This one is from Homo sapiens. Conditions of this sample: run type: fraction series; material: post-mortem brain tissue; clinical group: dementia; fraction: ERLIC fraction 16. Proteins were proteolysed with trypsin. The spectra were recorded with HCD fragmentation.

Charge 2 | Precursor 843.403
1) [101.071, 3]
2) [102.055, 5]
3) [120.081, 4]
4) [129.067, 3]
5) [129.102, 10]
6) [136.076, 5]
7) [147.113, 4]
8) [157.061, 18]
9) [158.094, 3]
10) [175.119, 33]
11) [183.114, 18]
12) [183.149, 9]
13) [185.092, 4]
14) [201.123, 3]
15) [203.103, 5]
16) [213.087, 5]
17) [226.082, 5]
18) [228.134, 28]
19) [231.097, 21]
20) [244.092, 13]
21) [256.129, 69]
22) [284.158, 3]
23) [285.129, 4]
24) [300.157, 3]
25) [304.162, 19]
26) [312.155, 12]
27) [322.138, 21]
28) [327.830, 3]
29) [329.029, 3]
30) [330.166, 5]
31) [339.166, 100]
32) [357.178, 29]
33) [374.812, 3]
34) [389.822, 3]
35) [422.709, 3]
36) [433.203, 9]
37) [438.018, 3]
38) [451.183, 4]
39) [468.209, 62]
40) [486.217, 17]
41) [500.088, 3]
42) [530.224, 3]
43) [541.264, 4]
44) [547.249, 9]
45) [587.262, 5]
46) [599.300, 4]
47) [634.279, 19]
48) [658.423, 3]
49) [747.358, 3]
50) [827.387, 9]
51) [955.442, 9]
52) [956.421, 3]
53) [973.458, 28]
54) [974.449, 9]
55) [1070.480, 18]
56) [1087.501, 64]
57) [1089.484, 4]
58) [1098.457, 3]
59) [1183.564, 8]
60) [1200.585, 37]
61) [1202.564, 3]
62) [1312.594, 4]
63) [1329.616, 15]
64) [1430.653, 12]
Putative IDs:
- (+42.01)-NVTELNEPLSNEER (prob. 99%)
PTMs: acetylation on the N-terminus; Molecular formula: C69H112N20O29; Calculated mass: 1684.7904 Da; Protein match: 14-3-3 protein gamma (YWHAG, P61981); Organism: Homo sapiens
Interpreted peaks: 102.055 is E immonium | 129.067 is a1 | 157.061 is b1 | 158.094 is y1-NH3 | 175.119 is y1 | 183.114 is internal-VT-H2O | 201.123 is internal-VT | 203.103 is internal-TE-CO | 213.087 is internal-TE-H2O | 226.082 is internal-NE-H2O | 228.134 is a2 | 231.097 is internal-TE | 244.092 is internal-NE | 256.129 is b2 | 304.162 is y2 | 312.155 is internal-VTE-H2O | 330.166 is internal-VTE | 339.166 is b3-H2O | 357.178 is b3 | 422.709 is y7++ | 433.203 is y3 | 468.209 is b4-H2O | 486.217 is b4 | 530.224 is y4-NH3 | 541.264 is internal-PLSNE | 547.249 is y4 | 599.300 is b5 | 634.279 is y5 | 747.358 is y6 | 827.387 is y7-NH3 | 955.442 is y8-H2O | 956.421 is y8-NH3 | 973.458 is y8 | 1070.480 is y9-NH3 | 1087.501 is y9 | 1183.564 is y10-NH3 | 1200.585 is y10 | 1312.594 is y11-NH3 | 1329.616 is y11 | 1430.653 is y12